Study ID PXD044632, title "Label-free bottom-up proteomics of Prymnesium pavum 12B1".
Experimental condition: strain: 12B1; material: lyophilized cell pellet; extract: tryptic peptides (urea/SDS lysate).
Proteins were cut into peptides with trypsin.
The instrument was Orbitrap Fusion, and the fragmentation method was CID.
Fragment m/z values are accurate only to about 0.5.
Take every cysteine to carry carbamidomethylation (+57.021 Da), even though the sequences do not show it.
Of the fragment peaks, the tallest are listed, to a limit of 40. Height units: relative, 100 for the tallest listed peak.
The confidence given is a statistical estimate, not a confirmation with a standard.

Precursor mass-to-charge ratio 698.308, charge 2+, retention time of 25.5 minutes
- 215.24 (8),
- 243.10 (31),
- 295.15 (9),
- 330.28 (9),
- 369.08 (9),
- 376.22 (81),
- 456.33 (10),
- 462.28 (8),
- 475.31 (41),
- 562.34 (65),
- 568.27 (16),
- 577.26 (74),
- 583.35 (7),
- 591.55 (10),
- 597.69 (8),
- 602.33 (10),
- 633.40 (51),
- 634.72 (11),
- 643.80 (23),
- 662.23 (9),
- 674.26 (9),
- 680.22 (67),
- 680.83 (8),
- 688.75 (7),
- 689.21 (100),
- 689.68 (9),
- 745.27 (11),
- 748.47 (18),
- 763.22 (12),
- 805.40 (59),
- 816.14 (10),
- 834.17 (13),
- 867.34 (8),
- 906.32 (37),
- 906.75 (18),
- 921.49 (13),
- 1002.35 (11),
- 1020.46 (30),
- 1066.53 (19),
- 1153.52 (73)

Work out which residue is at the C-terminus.
R, arginine.

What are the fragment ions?
mz,ion
376.22,y3 +SNR
475.31,y4 +V
562.34,y5 +S
633.40,y6 +A
748.47,y7 +D
805.40,y8 +G
906.32,y9 +T
1066.53,y10 +C
1153.52,y11 +S
577.26,y11^2+
243.10,b2 +LE
330.28,b3 +S
763.22,b7
921.49,b9 +AS
1020.46,b10 +V
568.27,y11-H2O^2+
745.27,b7-H2O
215.24,a2
462.28,a4
689.21,parent-H2O^2+

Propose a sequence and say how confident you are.
LESCTGDASVSNR [0.99]

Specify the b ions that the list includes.
b2, b3, b7, b9 and b10.